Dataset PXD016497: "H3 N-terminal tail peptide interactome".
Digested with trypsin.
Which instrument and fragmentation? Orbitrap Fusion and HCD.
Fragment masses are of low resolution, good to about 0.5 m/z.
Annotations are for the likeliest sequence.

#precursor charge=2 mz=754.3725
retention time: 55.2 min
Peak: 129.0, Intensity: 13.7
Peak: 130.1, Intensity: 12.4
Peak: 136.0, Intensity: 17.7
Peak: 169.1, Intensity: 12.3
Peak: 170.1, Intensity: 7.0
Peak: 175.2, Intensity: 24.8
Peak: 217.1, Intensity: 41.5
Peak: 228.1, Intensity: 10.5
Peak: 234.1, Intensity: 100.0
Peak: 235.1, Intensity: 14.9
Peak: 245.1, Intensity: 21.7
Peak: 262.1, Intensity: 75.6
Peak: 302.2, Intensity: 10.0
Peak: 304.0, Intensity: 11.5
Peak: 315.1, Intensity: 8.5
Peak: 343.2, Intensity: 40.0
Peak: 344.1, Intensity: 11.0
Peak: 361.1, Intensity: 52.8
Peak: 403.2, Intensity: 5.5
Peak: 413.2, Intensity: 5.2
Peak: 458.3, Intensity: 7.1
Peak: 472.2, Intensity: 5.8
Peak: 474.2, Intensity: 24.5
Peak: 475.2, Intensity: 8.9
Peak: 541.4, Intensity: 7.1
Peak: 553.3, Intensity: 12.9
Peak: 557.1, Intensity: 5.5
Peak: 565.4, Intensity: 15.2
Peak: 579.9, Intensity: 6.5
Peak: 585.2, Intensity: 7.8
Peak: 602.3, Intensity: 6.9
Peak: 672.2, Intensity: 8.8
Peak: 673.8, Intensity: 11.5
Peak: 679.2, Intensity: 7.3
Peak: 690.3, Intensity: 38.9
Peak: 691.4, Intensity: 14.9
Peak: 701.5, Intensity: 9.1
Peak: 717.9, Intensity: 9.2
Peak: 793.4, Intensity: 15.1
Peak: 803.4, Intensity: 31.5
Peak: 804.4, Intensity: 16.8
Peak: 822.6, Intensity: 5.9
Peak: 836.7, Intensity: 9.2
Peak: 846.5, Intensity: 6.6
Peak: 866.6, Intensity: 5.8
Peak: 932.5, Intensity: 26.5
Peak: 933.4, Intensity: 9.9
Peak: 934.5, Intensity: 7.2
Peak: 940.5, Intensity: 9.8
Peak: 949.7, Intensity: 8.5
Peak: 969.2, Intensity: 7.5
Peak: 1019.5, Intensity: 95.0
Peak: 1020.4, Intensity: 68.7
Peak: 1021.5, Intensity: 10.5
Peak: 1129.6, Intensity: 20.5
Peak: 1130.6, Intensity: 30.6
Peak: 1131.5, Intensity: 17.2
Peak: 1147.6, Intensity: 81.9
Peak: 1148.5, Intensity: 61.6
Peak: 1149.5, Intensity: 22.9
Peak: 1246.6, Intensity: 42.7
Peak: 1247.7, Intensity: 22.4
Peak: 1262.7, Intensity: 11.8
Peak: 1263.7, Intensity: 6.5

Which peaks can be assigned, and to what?
175.2 is y1 +R; 304.0 is y2 +E; 403.2 is y3 +V; 474.2 is y4 +A; 690.3 is y6 +SE; 803.4 is y7 +I; 932.5 is y8 +E; 1019.5 is y9 +S; 1147.6 is y10 +Q; 1246.6 is y11 +V; 262.1 is b2 +NF; 361.1 is b3 +V; 585.2 is y5-H2O; 1129.6 is y10-H2O; 1130.6 is y10-NH3; 565.4 is y10-H2O++; 245.1 is b2-NH3; 343.2 is b3-H2O; 472.2 is b4-NH3; 234.1 is a2; 475.2 is y4 isotope; 691.4 is y6 isotope; 804.4 is y7 isotope; 933.4 is y8 isotope; 1020.4 is y9 isotope; 1131.5 is y10-NH3 isotope; 1148.5 is y10 isotope; 1247.7 is y11 isotope

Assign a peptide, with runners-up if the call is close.
NFVQSEISEAVER
Estimated confidence: 99%

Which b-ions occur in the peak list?
b2 and b3.

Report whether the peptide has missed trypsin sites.
Missed cleavages: none.

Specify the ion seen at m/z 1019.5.
The peak at m/z 1019.5 is the ion y9, which here means the last 9 residues (SEISEAVER), charge 1+.

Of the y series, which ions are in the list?
y1, y2, y3, y4, y6, y7, y8, y9, y10 and y11.